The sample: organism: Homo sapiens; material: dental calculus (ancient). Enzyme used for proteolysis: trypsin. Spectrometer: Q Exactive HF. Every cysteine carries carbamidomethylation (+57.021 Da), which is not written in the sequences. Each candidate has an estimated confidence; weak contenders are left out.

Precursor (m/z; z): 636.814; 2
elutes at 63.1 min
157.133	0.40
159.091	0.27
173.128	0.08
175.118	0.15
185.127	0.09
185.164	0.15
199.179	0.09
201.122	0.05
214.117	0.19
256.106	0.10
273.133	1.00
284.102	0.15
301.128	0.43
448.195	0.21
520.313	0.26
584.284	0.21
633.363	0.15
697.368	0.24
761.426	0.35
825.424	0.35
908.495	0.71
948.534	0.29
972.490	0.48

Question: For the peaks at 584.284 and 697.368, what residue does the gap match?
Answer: The step is 113.084; leucine or isoleucine (L/I) has residue mass 113.084 and matches it.

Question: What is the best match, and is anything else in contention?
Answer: NWFQLYVM[Oxidation]R (very high, 99%)

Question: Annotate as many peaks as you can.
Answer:
a(2)	273.133
y(7)-CH4SO	908.495
y(7)	972.490
b(2)	301.128
y(6)-CH4SO	761.426
y(6)	825.424
Imm-W	159.091
y(5)	697.368
b(3)	448.195
y(4)	584.284
y(1)	175.118
b(2)-NH3	284.102

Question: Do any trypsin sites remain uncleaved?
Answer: Missed cleavages: none.